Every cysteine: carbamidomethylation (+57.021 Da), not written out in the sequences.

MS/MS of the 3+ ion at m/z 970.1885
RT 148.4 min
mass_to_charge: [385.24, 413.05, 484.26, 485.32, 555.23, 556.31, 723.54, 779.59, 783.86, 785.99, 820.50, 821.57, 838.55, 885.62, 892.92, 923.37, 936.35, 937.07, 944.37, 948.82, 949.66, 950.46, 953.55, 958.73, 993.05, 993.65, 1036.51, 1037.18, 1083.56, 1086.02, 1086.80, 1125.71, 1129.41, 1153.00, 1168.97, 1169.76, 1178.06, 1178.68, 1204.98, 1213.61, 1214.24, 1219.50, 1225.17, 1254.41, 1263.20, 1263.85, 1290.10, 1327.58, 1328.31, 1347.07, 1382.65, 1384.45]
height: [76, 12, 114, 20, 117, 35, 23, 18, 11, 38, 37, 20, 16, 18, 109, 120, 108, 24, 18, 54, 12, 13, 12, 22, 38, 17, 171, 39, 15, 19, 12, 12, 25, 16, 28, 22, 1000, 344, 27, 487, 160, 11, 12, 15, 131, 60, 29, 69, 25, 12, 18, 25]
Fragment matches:
b4: 484.26
b4+i: 485.32
b5: 555.23
b5+i: 556.31
b8-H2O: 820.50
b8-H2O+i: 821.57
y16²⁺: 892.92
y17²⁺: 936.35
y19²⁺: 1036.51
y21²⁺: 1129.41
y22²⁺: 1178.06
y23²⁺: 1213.61
y25²⁺: 1327.58
Call: (+43.01)-VIEVAPSVSLSPELRDQICEAAVALAK
Estimated confidence: 0.85
Next best: none found
Modifications: carbamylation on the N-terminus
Formula: C126H214N34O42S
Calculated monoisotopic mass: 2907.5376 Da
Share of listed intensity explained: 59%
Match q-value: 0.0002
Protein: Pyruvate carboxylase (pyc, Q9KWU4)
Location: 243-269
Residues the ladder does not order: V1-I2, E3-V4, S7-V8, S9-L10, P12-K27

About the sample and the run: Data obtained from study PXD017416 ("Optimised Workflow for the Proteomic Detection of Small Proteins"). Sample: Bacillus subtilis subsp. subtilis str. 168. Sample details: strain: 168 trp+; material: cells; extract: Lys-C digest; method: LTQ Orbitrap Elite, CID. Peptide fragmentation: CID. Fragments were measured at unit resolution, so match them within 0.5 m/z.